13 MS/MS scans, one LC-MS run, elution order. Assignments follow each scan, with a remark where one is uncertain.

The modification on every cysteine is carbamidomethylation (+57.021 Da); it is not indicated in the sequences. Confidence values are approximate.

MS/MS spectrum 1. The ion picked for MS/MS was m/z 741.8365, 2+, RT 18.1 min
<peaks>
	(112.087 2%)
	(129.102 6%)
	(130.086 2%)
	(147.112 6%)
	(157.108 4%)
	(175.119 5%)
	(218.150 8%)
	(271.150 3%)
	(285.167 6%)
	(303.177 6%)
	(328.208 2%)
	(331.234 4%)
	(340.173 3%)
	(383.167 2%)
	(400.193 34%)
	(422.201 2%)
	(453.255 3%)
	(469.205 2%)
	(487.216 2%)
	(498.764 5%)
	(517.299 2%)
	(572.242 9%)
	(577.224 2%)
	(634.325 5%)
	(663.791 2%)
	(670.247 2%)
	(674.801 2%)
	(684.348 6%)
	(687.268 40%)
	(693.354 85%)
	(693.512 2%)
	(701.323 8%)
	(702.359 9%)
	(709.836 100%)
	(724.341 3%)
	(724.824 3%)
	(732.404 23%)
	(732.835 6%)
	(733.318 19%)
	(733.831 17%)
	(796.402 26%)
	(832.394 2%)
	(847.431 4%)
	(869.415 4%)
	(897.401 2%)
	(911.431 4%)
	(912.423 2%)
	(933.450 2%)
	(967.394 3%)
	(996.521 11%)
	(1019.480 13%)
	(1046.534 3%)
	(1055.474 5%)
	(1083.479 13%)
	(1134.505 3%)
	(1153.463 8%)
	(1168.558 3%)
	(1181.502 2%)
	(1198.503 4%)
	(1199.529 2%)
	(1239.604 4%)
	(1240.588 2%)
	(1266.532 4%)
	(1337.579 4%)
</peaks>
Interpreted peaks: [(175.119, "y1"), (796.402, "y6"), (911.431, "y7"), (1083.479, "y9"), (1198.503, "y10"), (663.791, "y11^2"), (285.167, "b2"), (400.193, "b3"), (572.242, "b5"), (687.268, "b6"), (897.401, "b8"), (157.108, "y1-H2O"), (422.201, "y3-NH3"), (732.404, "y6-CH4SO"), (847.431, "y7-CH4SO"), (1019.480, "y9-CH4SO"), (1134.505, "y10-CH4SO"), (383.167, "b3-NH3"), (670.247, "b6-NH3"), (869.415, "a8"), (709.836, "parent-CH4SO^2"), (732.835, "parent-H2O^2"), (733.318, "parent-NH3^2"), (112.087, "R-NH3 immonium")]
Putative peptide: RQN[Deamidated]GDDPLM[Oxidation]TYR
Reliability: very high, 98%
Modifications: deamidation on N3 and oxidation on M9; Order not fixed by the main ion series: G4-D5, P7-L8, M9-Y11

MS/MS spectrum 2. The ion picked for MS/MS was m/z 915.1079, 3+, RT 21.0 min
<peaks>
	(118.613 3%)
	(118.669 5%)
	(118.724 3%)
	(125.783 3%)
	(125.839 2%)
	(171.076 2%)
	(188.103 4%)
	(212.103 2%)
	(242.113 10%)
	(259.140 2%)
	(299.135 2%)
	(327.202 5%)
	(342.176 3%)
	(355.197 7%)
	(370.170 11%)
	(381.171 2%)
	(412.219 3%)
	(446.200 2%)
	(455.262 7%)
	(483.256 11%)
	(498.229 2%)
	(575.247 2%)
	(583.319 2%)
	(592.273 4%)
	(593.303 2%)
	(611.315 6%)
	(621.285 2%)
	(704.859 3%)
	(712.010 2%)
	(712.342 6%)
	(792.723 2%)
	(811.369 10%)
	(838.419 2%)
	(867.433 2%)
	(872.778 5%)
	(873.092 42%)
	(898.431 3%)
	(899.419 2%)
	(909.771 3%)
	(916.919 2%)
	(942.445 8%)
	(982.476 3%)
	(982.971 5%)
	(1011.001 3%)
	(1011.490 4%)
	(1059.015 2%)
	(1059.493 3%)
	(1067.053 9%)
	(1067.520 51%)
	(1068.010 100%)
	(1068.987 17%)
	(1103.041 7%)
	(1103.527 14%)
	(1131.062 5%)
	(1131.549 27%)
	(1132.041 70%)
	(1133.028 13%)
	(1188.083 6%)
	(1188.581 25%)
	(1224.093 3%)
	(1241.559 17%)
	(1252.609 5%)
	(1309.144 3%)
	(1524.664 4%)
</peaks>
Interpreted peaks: no assignments
Putative peptide: no reliable match

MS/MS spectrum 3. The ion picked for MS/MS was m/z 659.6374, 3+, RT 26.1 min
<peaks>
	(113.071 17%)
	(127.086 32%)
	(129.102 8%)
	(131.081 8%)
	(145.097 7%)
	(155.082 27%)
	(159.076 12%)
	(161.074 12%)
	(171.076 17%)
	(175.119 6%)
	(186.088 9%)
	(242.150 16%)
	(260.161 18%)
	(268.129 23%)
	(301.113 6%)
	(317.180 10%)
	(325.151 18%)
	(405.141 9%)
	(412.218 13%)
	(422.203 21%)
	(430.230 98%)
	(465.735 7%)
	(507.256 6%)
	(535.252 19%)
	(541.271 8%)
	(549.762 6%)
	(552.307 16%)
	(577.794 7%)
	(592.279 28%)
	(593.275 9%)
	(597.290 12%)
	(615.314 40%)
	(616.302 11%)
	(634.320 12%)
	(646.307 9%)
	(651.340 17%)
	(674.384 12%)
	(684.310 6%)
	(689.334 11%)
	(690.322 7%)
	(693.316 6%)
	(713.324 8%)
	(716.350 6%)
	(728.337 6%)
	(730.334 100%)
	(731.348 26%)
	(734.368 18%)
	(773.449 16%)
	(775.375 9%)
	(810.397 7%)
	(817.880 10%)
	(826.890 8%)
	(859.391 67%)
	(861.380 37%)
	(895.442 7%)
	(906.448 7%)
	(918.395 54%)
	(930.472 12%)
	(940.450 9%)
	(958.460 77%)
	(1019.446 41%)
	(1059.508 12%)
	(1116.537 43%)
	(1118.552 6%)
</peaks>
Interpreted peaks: [(260.161, "y2"), (317.180, "y3"), (430.230, "y4"), (615.314, "y6"), (730.334, "y7"), (861.380, "y8"), (918.395, "y9"), (1019.446, "y10"), (693.316, "y14^2"), (826.890, "y17^2"), (155.082, "b2"), (268.129, "b3"), (325.151, "b4"), (422.203, "b5"), (535.252, "b6"), (592.279, "b7"), (689.334, "b8"), (859.391, "b10"), (958.460, "b11"), (1059.508, "b12"), (1116.537, "b13"), (129.102, "y1-H2O"), (242.150, "y2-H2O"), (412.218, "y4-H2O"), (541.271, "y5-NH3"), (713.324, "y7-NH3"), (684.310, "y14-H2O^2"), (817.880, "y17-H2O^2"), (940.450, "b11-H2O"), (127.086, "a2"), (507.256, "a6"), (930.472, "a11"), (131.081, "int. TG-CO"), (159.076, "int. TG"), (171.076, "int. P[Oxidation]G"), (186.088, "int. GQ"), (301.113, "int. DGQ")]
Putative peptide: GPP[Oxidation]GPP[Oxidation]GPP[Oxidation]GVTGMDGQP[Oxidation]GP[Oxidation]K
Reliability: moderate, 65%

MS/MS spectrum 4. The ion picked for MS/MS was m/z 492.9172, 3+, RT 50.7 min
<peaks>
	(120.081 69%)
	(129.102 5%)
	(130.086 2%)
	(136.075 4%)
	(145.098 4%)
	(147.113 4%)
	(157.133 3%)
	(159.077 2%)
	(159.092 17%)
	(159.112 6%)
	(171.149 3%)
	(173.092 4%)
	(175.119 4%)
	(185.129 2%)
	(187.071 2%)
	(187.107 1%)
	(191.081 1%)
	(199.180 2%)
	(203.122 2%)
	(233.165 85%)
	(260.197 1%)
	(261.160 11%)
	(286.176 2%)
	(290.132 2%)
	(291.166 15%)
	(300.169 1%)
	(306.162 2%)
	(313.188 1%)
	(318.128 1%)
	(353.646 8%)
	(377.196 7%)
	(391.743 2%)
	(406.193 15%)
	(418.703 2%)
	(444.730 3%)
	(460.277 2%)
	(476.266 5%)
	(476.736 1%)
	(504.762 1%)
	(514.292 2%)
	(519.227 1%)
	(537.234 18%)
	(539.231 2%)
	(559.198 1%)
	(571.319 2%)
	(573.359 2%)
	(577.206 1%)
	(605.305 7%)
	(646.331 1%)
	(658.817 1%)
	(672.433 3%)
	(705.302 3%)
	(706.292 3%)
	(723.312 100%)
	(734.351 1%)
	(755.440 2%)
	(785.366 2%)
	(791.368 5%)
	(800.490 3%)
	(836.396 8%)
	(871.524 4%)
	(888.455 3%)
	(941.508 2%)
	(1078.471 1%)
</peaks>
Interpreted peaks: [(175.119, "y1"), (306.162, "y2"), (377.196, "y3"), (476.266, "y4"), (605.305, "y5"), (734.351, "y6"), (791.368, "y7"), (1078.471, "y10"), (173.092, "b2"), (286.176, "b3"), (514.292, "b5"), (145.098, "a2")]
Putative peptide: TALIN[Deamidated]ATGEEVAMR
Reliability: high, 90%
Modifications: deamidation on N5; Order not fixed by the main ion series: T1-A2, A6-T7

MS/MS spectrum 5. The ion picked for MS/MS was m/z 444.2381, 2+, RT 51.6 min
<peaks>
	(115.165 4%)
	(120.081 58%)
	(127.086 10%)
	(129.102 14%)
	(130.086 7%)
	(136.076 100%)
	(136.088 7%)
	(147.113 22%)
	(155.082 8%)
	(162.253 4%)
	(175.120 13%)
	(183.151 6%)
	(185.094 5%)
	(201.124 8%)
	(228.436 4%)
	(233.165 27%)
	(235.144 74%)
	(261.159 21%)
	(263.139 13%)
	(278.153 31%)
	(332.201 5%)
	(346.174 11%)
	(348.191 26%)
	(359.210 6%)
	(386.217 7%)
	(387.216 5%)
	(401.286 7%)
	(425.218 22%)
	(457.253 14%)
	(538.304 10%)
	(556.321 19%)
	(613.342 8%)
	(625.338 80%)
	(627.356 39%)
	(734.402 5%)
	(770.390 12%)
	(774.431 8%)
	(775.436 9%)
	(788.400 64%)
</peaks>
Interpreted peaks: [(147.113, "y1"), (278.153, "y2"), (425.218, "y3"), (538.304, "y4"), (625.338, "y5"), (788.400, "y6"), (263.139, "b2"), (129.102, "y1-H2O"), (130.086, "y1-NH3"), (770.390, "y6-H2O"), (235.144, "a2"), (201.124, "int. SL"), (233.165, "int. LF-CO"), (261.159, "int. LF"), (348.191, "int. SLF"), (120.081, "F immonium"), (136.076, "Y immonium")]
Putative peptide: VYSLFMK
Reliability: very high, 99%
Modifications: none; Order not fixed by the main ion series: none

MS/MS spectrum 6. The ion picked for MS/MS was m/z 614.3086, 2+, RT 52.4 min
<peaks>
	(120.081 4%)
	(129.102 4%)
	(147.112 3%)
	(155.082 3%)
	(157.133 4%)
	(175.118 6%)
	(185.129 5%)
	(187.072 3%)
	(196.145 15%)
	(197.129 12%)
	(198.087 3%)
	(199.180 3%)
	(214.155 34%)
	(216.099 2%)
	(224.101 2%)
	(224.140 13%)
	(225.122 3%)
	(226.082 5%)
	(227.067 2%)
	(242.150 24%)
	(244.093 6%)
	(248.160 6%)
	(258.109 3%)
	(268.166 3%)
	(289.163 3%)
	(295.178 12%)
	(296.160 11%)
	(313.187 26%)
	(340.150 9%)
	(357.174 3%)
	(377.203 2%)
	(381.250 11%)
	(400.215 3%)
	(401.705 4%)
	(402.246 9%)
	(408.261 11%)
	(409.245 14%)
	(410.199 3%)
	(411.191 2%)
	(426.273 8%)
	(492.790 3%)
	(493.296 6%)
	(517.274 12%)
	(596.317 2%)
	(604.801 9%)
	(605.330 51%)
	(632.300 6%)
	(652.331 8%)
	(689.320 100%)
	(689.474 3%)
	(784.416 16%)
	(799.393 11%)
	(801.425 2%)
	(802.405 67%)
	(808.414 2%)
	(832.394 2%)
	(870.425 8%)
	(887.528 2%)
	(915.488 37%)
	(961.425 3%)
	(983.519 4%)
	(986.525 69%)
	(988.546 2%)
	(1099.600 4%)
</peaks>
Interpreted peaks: [(147.112, "y1"), (248.160, "y2"), (377.203, "y3"), (652.331, "y5"), (799.393, "y6"), (870.425, "y7"), (983.519, "y8"), (244.093, "b2"), (357.174, "b3"), (129.102, "y1-H2O"), (226.082, "b2-H2O"), (227.067, "b2-NH3"), (340.150, "b3-NH3"), (410.199, "b4-H2O"), (411.191, "b4-NH3"), (832.394, "b7-H2O"), (961.425, "b8-H2O"), (216.099, "a2"), (604.801, "parent-H2O^2"), (120.081, "F immonium")]
Putative peptide: QDLAFFQETK selected as M+1
Reliability: high, 90%
Modifications: none; Order not fixed by the main ion series: Q1-D2, F6-Q7

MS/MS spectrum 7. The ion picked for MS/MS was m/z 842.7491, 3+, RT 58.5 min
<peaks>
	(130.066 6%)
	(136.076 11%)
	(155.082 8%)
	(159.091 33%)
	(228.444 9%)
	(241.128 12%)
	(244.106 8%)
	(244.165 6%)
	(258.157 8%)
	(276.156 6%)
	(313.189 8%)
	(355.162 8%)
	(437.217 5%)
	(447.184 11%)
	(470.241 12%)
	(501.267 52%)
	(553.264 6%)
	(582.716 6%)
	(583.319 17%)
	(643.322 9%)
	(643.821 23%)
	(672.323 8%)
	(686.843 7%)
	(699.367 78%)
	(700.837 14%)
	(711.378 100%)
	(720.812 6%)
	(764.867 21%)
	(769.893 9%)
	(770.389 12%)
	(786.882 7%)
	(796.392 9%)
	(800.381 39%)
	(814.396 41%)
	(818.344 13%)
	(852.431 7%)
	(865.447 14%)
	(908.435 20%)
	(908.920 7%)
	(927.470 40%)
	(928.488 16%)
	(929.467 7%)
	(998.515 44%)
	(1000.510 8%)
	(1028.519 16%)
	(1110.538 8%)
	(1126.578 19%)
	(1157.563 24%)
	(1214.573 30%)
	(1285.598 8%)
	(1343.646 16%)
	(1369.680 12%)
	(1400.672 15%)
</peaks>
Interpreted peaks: [(276.156, "y2"), (501.267, "y4"), (699.367, "y6"), (814.396, "y7"), (927.470, "y8"), (998.515, "y9"), (1126.578, "y10"), (1369.680, "y12"), (908.435, "y16^2"), (258.157, "b2"), (470.241, "b4"), (583.319, "b5"), (711.378, "b6"), (865.447, "b8"), (1028.519, "b9"), (1157.563, "b10"), (1214.573, "b11"), (1400.672, "b12"), (700.837, "b12^2"), (764.867, "b13^2"), (800.381, "b14^2"), (130.066, "y2-NH3^2"), (796.392, "y7-H2O"), (241.128, "b2-NH3"), (155.082, "int. PG"), (313.189, "int. QAI"), (355.162, "int. PQE"), (553.264, "int. PTPQE"), (136.076, "Y immonium"), (159.091, "W immonium")]
Putative peptide: TRPDLQPGYEGWQAIDPTPQEK
Reliability: very high, 99%
Modifications: none; Order not fixed by the main ion series: T1-R2, P3-D4, P7-G8, P17-T18, P19-Q20, E21-K22

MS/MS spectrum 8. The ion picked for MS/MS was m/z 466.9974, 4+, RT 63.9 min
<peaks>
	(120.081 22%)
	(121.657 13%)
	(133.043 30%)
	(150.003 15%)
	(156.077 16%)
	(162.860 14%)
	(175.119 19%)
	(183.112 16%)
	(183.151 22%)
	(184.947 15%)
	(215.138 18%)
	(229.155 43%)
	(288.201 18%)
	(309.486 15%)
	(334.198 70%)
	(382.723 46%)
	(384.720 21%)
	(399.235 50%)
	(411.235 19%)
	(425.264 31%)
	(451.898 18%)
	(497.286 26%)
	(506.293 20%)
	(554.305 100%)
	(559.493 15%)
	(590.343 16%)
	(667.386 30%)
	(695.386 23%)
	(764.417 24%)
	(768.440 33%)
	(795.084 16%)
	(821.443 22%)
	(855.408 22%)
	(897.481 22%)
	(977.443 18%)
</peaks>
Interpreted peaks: [(175.119, "y1"), (288.201, "y2"), (425.264, "y3"), (554.305, "y4"), (667.386, "y5"), (334.198, "y5^2"), (768.440, "y6"), (384.720, "y6^2"), (897.481, "y7"), (451.898, "y12^3"), (399.235, "b3"), (695.386, "b7"), (855.408, "b8"), (215.138, "int. TL"), (133.043, "C(cam) immonium")]
Putative peptide: RLELGS[Dehydrated]GCLETLEHLR
Reliability: high, 85%
Modifications: dehydration on S6; Order not fixed by the main ion series: R1-E3, G5-G7

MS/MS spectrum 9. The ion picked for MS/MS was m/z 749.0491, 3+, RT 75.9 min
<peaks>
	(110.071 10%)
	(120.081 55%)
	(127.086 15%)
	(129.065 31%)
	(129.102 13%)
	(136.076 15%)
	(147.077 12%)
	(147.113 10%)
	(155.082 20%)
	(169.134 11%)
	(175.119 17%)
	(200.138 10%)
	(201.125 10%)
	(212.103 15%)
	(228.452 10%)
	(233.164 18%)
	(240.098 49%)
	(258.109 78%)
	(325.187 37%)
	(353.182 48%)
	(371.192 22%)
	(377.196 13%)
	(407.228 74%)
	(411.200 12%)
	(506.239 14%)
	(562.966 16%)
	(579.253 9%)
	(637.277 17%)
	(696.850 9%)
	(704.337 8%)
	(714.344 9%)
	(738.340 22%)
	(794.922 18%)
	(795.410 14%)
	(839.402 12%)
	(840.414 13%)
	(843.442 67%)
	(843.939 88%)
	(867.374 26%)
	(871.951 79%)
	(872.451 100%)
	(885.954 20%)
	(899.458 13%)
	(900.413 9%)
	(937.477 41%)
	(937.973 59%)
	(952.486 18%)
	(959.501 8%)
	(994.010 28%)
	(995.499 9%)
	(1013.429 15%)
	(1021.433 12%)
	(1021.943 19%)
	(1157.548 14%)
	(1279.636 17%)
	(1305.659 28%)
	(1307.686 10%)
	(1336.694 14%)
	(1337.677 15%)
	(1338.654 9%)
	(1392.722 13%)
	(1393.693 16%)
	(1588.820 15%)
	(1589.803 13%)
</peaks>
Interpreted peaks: [(147.113, "y1"), (407.228, "y3"), (1305.659, "y10"), (696.850, "y11^2"), (1588.820, "y13"), (794.922, "y13^2"), (843.442, "y14^2"), (871.951, "y15^2"), (937.477, "y16^2"), (994.010, "y17^2"), (258.109, "b2"), (371.192, "b3"), (129.102, "y1-H2O"), (147.077, "y2-NH3^2"), (240.098, "b2-H2O"), (353.182, "b3-H2O"), (136.076, "Y immonium"), (843.939, "y14^2 iso1"), (872.451, "y15^2 iso1"), (937.973, "y16^2 iso1")]
Putative peptide: EQIMGPPVSPVKDCLWPYK selected as M+1
Reliability: very high, 99%
Modifications: only the fixed ones; Order not fixed by the main ion series: E1-Q2, P7-V8, P10-W16, P17-Y18

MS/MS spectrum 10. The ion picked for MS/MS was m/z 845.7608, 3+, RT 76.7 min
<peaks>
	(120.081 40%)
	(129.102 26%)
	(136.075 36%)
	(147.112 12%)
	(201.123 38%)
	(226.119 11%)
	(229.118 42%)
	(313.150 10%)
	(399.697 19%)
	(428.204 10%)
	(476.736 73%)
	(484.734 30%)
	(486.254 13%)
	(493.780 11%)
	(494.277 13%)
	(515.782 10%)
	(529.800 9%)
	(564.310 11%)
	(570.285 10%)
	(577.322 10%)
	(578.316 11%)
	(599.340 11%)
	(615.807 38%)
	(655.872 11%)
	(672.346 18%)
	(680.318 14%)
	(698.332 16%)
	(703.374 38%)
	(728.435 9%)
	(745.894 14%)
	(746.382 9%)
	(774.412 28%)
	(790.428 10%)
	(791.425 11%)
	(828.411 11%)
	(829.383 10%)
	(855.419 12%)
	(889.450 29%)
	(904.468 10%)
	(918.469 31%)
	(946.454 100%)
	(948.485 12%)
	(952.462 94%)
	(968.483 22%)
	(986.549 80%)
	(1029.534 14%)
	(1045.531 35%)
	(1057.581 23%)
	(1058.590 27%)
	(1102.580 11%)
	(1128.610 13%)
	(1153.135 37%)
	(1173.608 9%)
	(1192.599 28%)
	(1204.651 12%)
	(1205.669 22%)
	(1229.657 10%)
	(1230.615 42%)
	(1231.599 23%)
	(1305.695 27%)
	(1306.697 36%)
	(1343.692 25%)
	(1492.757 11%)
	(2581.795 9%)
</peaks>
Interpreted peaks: [(703.374, "y7"), (774.412, "y8"), (889.450, "y9"), (946.454, "y10"), (1045.531, "y11"), (1192.599, "y12"), (1305.695, "y13"), (918.469, "b8"), (1173.608, "b11"), (1230.615, "b12"), (615.807, "b12^2"), (1343.692, "b13"), (672.346, "b13^2"), (745.894, "b14^2"), (313.150, "int. PSAG"), (120.081, "F immonium"), (1306.697, "y13 iso1")]
Putative peptide: SSRPLTFEPSAGIFVGN[Deamidated]AGATGLER
Reliability: high, 90%
Modifications: deamidation on N17; Order not fixed by the main ion series: S1-E8, P9-A11, G19-R25

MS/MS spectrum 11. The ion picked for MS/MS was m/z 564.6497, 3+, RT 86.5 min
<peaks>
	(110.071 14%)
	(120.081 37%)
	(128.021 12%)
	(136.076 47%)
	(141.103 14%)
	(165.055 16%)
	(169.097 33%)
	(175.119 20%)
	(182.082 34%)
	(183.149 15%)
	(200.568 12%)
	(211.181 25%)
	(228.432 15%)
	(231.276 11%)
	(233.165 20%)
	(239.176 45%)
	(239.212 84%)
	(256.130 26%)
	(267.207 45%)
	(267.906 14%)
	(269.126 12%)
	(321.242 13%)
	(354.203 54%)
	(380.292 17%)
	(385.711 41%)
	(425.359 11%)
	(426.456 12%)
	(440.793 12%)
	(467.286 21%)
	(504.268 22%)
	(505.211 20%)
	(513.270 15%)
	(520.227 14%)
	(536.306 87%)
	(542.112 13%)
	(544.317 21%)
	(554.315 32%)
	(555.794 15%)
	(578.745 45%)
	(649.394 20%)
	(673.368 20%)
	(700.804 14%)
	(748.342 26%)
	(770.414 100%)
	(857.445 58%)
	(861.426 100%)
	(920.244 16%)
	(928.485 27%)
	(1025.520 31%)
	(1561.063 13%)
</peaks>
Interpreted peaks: [(175.119, "y1"), (544.317, "y4"), (673.368, "y5"), (770.414, "y6"), (385.711, "y6^2"), (857.445, "y7"), (928.485, "y8"), (513.270, "y9^2"), (239.176, "b2"), (354.203, "b3"), (467.286, "b4"), (554.315, "b5"), (504.268, "y9-H2O^2"), (536.306, "b5-H2O"), (649.394, "b6-H2O"), (211.181, "a2"), (141.103, "int. PA-CO"), (169.097, "int. PA"), (256.130, "int. PAS")]
Putative peptide: [Delta:H(2)C(2)]-VLDISIPASPEQIQR
Reliability: high, 85%
Modifications: an acetaldehyde adduct on the N-terminus; Order not fixed by the main ion series: V1-L2, Q12-Q14

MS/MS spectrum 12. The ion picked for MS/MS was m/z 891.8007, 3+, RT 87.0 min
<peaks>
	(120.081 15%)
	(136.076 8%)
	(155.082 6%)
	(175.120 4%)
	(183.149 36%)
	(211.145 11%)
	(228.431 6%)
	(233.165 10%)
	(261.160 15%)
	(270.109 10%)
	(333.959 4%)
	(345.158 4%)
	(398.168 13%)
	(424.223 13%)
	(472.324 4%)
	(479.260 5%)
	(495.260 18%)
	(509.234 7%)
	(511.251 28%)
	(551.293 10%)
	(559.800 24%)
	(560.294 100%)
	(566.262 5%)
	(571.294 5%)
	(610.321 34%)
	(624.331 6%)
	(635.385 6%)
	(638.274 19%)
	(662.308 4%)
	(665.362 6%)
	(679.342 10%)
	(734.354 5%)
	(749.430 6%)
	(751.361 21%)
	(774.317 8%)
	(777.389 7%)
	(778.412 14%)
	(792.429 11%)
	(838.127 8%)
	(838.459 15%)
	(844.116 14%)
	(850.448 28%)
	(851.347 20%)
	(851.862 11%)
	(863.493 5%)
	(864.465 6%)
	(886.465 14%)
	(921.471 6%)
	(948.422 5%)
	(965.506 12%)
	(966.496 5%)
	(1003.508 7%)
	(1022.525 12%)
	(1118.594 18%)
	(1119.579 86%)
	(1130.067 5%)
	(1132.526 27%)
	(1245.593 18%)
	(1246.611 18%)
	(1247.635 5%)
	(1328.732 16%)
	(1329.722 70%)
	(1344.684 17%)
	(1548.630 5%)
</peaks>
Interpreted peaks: [(175.120, "y1"), (472.324, "y4"), (635.385, "y5"), (749.430, "y6"), (965.506, "y8"), (1022.525, "y9"), (1119.579, "y10"), (560.294, "y10^2"), (1329.722, "y12"), (665.362, "y12^2"), (261.160, "b2"), (424.223, "b3"), (495.260, "b4"), (777.389, "b8"), (1132.526, "b11"), (1344.684, "b13"), (551.293, "y10-H2O^2"), (233.165, "a2"), (155.082, "int. GP"), (183.149, "int. PI-CO"), (211.145, "int. PI"), (270.109, "int. PGN[Deamidated]"), (509.234, "int. PAGGPE"), (120.081, "F immonium"), (136.076, "Y immonium")]
Putative peptide: LFYAPAGGPEELVPIPGN[Deamidated]TNYAILR
Reliability: high, 90%
Modifications: deamidation on N18; Order not fixed by the main ion series: L1-F2, P5-G8, P9-E11, L12-V13, P14-I15, N18-T19, A22-L24

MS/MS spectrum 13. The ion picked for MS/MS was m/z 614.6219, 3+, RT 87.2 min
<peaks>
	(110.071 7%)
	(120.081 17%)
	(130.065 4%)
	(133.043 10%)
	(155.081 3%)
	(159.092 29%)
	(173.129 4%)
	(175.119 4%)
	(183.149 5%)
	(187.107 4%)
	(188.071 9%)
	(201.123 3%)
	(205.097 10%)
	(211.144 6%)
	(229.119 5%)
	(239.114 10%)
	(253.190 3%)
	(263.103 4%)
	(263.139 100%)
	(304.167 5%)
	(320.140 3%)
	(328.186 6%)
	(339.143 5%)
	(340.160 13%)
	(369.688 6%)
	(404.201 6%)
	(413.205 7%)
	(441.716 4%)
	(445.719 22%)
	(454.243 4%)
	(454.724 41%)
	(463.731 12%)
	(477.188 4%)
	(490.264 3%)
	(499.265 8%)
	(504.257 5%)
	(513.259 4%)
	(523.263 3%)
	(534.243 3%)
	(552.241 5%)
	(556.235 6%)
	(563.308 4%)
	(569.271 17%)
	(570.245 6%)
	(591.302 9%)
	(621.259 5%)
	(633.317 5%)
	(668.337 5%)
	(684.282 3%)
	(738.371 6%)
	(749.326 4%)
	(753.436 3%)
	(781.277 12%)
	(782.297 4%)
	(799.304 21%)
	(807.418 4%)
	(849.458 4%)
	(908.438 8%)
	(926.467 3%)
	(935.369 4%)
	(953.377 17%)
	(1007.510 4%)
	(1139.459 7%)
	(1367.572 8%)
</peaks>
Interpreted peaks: [(263.139, "y2"), (239.114, "b2"), (340.160, "b3"), (552.241, "b5"), (320.140, "b6^2"), (799.304, "b7"), (953.377, "b9"), (477.188, "b9^2"), (1139.459, "b10"), (1367.572, "b12"), (684.282, "b12^2"), (621.259, "b6-H2O"), (935.369, "b9-H2O"), (155.081, "int. PG"), (183.149, "int. LP-CO"), (201.123, "int. LD-CO"), (211.144, "int. LP"), (229.119, "int. LD"), (328.186, "int. LDV"), (454.243, "int. PGWL"), (569.271, "int. PGWLD"), (668.337, "int. PGWLDV"), (110.071, "H immonium"), (120.081, "F immonium"), (133.043, "C(cam) immonium"), (159.092, "W immonium")]
Putative peptide: THTPDSCPGWLDVLPF
Reliability: very high, 99%
Modifications: only the fixed ones; Order not fixed by the main ion series: T1-H2, P4-D5, P8-G9, L11-D12, V13-L14, P15-F16

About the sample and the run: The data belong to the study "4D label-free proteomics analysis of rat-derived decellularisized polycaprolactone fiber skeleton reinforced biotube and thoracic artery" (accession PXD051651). Species sampled: Rattus norvegicus. Recorded for this sample: material: decellularized polycaprolactone fiber reinforced biotube. Proteolysis: trypsin. Mass spectrometer Orbitrap Fusion, fragmentation HCD.